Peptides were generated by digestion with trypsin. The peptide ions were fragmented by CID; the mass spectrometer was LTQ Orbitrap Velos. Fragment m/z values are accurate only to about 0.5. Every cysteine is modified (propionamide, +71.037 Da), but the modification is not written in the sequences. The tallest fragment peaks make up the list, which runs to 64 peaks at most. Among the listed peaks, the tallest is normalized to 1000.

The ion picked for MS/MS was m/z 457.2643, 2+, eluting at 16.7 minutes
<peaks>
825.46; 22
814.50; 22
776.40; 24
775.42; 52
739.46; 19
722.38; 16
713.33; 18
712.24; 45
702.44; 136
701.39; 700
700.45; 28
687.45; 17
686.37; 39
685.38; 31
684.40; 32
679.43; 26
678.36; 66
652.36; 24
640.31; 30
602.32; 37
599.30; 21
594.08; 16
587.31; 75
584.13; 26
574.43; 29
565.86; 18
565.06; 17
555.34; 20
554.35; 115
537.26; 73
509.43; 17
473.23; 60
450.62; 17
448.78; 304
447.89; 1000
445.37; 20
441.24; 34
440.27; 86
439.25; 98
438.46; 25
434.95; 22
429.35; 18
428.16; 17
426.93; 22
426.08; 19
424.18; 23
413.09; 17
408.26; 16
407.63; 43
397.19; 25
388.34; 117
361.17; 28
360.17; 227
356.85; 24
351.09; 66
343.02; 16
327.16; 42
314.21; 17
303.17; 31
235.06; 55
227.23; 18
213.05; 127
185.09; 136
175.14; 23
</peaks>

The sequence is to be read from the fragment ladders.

A neutral mass of 912.514 Da follows from the precursor at m/z 457.2643 with charge 2+.

y ions in order from the C-terminus, measured from water plus a proton (19.018):
y1 175.14: +156.12 = R
y2 303.17: +128.03 = K/Q
y3 360.17: +57.00 = G
y4 473.23: +113.06 = L/I
y5 587.31: +114.08 = N
y6 701.39: +114.08 = N
y7 814.50: +113.11 = L/I
Final y -> MH+: 99.02 = V

b series, N-terminal end first, starting from the mass of a proton (1.007):
b2 213.05: +212.04 = maybe D + P, or L/I + V; order not shown
b3 327.16: +114.11 = N
b4 441.24: +114.08 = N
b5 554.35: +113.11 = L/I
Subtracting water and the last b ion from MH+: 341.16 = an unassigned stretch

This spectrum was matched to VINNLGQR, which has a computed mass of 912.514 Da. The masses do not tell L from I or K from Q, so that choice is not read from the ladders.

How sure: 99%
Fragment assignments: 175.14 y1 | 303.17 y2 | 360.17 y3 | 473.23 y4 | 587.31 y5 | 701.39 y6 | 814.50 y7 | 213.05 b2 | 327.16 b3 | 441.24 b4 | 554.35 b5 | 684.40 y6-NH3 | 424.18 b4-NH3 | 537.26 b5-NH3 | 185.09 a2 | 447.89 p-H2O^2+ | 361.17 y3 M+1 | 555.34 b5 M+1 | 702.44 y6 M+1